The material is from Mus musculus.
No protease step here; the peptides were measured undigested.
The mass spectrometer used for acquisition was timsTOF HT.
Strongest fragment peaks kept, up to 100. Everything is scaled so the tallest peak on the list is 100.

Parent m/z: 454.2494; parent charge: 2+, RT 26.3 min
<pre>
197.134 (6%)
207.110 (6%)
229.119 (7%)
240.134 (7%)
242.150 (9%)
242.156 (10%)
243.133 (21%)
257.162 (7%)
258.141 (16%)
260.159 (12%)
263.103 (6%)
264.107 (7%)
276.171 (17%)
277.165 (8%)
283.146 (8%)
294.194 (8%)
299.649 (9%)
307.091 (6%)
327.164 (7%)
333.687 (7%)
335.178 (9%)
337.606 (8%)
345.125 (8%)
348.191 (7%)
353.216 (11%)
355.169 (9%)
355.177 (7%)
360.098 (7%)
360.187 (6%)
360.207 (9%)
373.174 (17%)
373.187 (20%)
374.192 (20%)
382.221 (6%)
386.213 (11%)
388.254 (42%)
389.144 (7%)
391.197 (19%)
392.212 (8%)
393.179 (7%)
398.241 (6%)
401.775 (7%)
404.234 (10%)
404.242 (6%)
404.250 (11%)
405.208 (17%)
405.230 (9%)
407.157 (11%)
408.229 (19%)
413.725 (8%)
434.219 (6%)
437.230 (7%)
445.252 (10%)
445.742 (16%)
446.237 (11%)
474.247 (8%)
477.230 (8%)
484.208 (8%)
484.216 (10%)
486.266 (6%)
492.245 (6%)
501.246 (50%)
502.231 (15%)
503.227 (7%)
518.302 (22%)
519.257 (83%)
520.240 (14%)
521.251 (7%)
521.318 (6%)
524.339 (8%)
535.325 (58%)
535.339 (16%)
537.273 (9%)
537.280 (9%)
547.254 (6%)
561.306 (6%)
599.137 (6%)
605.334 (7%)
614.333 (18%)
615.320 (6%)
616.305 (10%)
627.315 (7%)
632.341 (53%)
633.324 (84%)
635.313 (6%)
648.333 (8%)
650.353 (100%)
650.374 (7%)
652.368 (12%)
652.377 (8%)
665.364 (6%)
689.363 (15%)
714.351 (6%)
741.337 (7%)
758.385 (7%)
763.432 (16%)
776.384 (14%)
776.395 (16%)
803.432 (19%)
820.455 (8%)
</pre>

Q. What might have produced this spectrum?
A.
- SGIDFKQL - 0.99

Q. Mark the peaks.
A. 650.353 y5 | 633.324 y5-NH3 | 519.257 int(DFKQ) | 535.325 y4 | 632.341 y5-H2O | 388.254 y3 | 518.302 y4-NH3 | 243.133 y2-NH3 | 391.197 int(DFK) | 803.432 y7-NH3 | 276.171 int(FK) | 373.174 b4 | 258.141 b3 | 763.432 y6 | 445.742 precursor-NH3²⁺ | 776.395 b7 | 502.231 b5-H2O | 520.240 b5 | 260.159 y2 | 242.150 y2-H2O | 648.333 b6 | 820.455 y7 | 758.385 b7-H2O | 257.162 int(KQ) | 229.119 int(ID) | 240.134 b3-H2O | 382.221 y6²⁺ | 263.103 int(DF) | 492.245 a5

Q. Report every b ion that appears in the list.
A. b3, b4, b5, b6 and b7.

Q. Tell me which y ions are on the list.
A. y2, y3, y4, y5, y6 and y7.